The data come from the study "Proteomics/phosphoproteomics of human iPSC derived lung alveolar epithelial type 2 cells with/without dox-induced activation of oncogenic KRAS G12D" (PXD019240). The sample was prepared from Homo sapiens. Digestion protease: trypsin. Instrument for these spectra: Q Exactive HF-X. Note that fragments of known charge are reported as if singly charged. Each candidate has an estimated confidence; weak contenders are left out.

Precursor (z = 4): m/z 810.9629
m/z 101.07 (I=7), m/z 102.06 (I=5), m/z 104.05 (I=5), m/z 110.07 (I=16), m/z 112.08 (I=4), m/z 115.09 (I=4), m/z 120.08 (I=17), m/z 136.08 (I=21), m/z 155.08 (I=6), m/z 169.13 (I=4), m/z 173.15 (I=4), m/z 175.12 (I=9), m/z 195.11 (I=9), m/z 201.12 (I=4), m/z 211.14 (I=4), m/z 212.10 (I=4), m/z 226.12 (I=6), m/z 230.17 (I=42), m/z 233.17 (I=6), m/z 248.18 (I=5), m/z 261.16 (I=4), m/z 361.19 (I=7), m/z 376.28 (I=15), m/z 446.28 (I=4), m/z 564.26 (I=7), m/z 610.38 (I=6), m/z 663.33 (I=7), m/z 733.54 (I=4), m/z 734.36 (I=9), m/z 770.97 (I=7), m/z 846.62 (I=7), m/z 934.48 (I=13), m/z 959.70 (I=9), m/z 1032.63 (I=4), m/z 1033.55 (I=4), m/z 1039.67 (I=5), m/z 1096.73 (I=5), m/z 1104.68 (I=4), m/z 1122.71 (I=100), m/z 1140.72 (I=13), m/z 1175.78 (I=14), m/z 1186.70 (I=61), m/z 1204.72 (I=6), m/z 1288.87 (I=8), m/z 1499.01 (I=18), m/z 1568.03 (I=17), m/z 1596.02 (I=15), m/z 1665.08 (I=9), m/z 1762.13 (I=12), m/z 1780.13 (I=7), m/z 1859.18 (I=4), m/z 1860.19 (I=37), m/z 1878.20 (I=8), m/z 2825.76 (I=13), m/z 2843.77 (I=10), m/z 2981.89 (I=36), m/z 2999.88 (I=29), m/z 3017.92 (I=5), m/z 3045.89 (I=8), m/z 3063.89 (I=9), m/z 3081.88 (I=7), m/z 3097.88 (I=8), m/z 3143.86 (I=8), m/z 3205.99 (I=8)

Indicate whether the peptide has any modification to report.
Yes, the peptide has a TMT 6/10/11-plex tag on the N-terminus, oxidation on M1, a TMT 6/10/11-plex tag on K5, phosphorylation on T7, phosphorylation on S11, a TMT 6/10/11-plex tag on K19 and a TMT 6/10/11-plex tag on K20.

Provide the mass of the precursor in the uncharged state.
3239.822 Da, the result of (m/z minus 1.00728) times 4.

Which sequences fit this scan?
(+229.16)-M(+15.99)LGQK(+229.16)AT(+79.97)PPPS(+79.97)PLLSELLK(+229.16)K(+229.16), confident, 99%

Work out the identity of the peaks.
101.07: immonium Q, 102.06: immonium E, 104.05: immonium M, 230.17: tag ion, 376.28: y1, 733.54: y2, 846.62: y3, 959.70: y4, 1032.63: b5, 1039.67: b6-CH4SO, 1175.78: y6, 1186.70: b7-H3PO4, 1288.87: y7, 1499.01: y9, 1568.03: y10-H3PO4, 1665.08: y11-H3PO4, 1762.13: y12-H3PO4, 1859.18: y13-H3PO4

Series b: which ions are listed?
b5.

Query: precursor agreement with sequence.
Calculation gives m/z 810.9618, hence an error of +1.4 ppm.